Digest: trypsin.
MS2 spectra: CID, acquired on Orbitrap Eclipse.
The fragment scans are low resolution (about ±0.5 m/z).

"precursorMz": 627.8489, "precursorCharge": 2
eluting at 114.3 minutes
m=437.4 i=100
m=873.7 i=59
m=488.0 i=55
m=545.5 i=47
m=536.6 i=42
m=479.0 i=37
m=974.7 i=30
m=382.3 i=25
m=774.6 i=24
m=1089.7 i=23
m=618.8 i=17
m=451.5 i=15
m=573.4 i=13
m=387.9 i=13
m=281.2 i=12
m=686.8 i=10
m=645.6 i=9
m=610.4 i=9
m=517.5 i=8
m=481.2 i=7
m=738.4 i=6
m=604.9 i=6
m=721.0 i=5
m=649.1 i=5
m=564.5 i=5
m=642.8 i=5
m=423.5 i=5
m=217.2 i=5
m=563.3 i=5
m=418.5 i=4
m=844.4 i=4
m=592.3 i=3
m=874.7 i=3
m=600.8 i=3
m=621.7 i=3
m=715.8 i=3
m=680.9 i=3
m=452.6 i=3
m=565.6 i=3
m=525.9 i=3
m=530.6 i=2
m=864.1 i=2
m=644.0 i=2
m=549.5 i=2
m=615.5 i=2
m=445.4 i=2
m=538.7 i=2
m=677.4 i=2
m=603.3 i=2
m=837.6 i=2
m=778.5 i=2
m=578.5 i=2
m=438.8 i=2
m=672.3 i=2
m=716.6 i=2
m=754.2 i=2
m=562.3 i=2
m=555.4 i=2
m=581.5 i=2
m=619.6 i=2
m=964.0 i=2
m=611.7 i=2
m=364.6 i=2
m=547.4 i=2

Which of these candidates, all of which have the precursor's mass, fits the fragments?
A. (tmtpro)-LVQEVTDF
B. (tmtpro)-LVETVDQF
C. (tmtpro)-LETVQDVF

A = (tmtpro)-LVQEVTDF.

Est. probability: 99%
Interpreted peaks: 281.2: y2, 382.3: y3, 418.5: b1, 481.2: y4, 517.5: b2, 610.4: y5, 618.8: p-H2O^2, 645.6: b3, 738.4: y6, 774.6: b4, 837.6: y7, 873.7: b5, 874.7: b5+i, 974.7: b6, 1089.7: b7